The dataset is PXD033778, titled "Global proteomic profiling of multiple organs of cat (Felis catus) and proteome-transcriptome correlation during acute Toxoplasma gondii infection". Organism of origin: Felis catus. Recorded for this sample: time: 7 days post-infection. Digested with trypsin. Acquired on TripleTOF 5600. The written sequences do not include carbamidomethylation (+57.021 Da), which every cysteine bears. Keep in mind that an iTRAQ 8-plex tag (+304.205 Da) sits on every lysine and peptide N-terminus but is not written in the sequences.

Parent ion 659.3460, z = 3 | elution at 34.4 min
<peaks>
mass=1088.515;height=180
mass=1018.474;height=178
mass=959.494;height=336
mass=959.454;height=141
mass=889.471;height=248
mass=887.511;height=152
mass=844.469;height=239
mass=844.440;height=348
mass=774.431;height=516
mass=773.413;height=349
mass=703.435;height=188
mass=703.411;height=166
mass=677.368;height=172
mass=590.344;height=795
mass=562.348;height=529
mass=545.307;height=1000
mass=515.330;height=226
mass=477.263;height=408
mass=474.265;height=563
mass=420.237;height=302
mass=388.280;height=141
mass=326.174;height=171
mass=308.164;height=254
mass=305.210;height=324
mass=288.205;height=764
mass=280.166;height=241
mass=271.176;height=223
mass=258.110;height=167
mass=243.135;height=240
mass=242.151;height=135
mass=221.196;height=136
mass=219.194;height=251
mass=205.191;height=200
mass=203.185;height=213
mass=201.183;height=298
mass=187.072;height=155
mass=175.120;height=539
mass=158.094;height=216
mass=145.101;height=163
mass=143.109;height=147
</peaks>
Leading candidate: NGLLQQEDMQVQLR (90%)
Calculated mass: 1975.0464 Da | Mass error: -15.3 ppm | Organism: Felis catus | Observed mass: 1975.016 Da | Order not shown by the fragments: N1-E7, M9-Q10, V11-Q12
Fragment annotation: y1-NH3 = 158.094; y1 = 175.120; y2-NH3 = 271.176; y2 = 288.205; y4 = 515.330; y6 = 774.431; y7 = 889.471